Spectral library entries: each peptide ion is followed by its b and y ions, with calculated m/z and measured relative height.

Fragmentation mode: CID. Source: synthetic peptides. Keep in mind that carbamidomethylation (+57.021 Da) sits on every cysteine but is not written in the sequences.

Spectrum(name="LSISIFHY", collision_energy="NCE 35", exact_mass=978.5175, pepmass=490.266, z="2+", peakList=[(182.08, 50, "y1+"), (201.12, 360, "b2+"), (314.21, 40, "b3+"), (319.14, 60, "y2+"), (390.21, 320, "y6++"), (399.73, 40, "b7++"), (401.24, 120, "b4+"), (433.72, 40, "y7++"), (466.21, 480, "y3+"), (514.32, 80, "b5+"), (579.29, 260, "y4+"), (661.39, 10, "b6+"), (666.32, 960, "y5+"), (779.41, 1000, "y6+"), (798.45, 100, "b7+"), (866.44, 200, "y7+")])

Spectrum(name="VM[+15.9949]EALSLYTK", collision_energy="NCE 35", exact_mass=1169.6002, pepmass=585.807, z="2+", peakList=[(247.11, 180, "b2+"), (248.16, 50, "y2+"), (376.15, 110, "b3+"), (411.22, 110, "y3+"), (447.19, 110, "b4+"), (524.31, 90, "y4+"), (536.27, 370, "y9++"), (560.27, 90, "b5+"), (611.34, 360, "y5+"), (647.31, 20, "b6+"), (724.42, 290, "y6+"), (760.39, 30, "b7+"), (795.46, 290, "y7+"), (923.45, 30, "b8+"), (924.50, 1000, "y8+"), (1024.50, 20, "b9+"), (1071.54, 40, "y9+")])

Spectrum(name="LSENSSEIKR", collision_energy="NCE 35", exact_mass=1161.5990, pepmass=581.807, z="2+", peakList=[(175.12, 70, "y1+"), (303.21, 30, "y2+"), (416.30, 90, "y3+"), (417.23, 20, "y7++"), (525.26, 20, "y9++"), (531.24, 1000, "b5+"), (632.37, 890, "y5+"), (747.32, 200, "b7+"), (833.45, 10, "y7+"), (860.40, 180, "b8+"), (988.49, 180, "b9+")])

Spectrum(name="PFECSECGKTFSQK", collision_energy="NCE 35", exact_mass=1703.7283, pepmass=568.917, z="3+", peakList=[(245.13, 120, "b2+"), (362.20, 30, "y3+"), (374.17, 70, "b3+"), (398.22, 20, "y7++"), (478.24, 160, "y8++"), (509.27, 50, "y4+"), (534.20, 60, "b4+"), (542.76, 30, "y9++"), (548.22, 30, "b9++"), (586.27, 80, "y10++"), (610.32, 120, "y5+"), (621.23, 20, "b5+"), (666.29, 340, "y11++"), (672.27, 10, "b11++"), (715.79, 20, "b12++"), (730.81, 1000, "y12++"), (738.41, 20, "y6+"), (750.28, 60, "b6+"), (779.82, 30, "b13++"), (795.44, 120, "y7+"), (804.35, 740, "y13++"), (910.31, 20, "b7+"), (955.47, 40, "y8+"), (967.33, 10, "b8+"), (1095.42, 10, "b9+"), (1171.54, 10, "y10+")])